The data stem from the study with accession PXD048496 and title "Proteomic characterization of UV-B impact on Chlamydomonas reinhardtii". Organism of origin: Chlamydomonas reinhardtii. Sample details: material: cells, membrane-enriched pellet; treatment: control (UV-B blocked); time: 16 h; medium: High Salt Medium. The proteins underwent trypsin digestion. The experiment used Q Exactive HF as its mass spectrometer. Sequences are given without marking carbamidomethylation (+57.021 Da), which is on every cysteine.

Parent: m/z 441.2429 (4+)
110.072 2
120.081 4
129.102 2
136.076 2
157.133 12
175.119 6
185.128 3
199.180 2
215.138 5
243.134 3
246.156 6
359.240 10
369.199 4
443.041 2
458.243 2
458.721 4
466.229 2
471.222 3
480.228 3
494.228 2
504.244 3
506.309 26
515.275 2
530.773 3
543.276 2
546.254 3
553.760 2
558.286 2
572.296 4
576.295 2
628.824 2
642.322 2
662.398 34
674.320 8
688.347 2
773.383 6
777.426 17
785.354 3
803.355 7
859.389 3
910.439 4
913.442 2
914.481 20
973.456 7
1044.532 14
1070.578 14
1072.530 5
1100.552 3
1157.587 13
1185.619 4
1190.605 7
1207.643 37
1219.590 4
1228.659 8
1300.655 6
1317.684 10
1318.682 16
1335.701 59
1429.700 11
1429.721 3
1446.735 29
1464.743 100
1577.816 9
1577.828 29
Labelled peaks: 110.07 Imm-H, 120.08 Imm-F, 157.13 a2, 175.12 y1, 185.13 b2, 215.14 int(IE-CO), 243.13 int(IE), 246.16 y2, 359.24 y3, 506.31 y4, 546.25 int(HRHD), 628.82 b11++, 662.40 y6, 777.43 y7, 914.48 y8, 1070.58 y9, 1100.55 b9, 1157.59 b10, 1190.61 y10-NH3, 1207.64 y10, 1317.68 y11-H2O, 1318.68 y11-NH3, 1335.70 y11, 1446.74 y12-H2O, 1464.74 y12, 1577.83 y13
Best match: AIIEQHRHDGVFIAR - 0.99
Calculated monoisotopic mass: 1760.9434 Da | Explained intensity: 75% | From protein: rRNA 2'-O-methyltransferase fibrillarin (CHLRE_02g077300v5, A8IA86) | Measured neutral mass: 1760.942 Da | Stretches of unproven order: A1-I2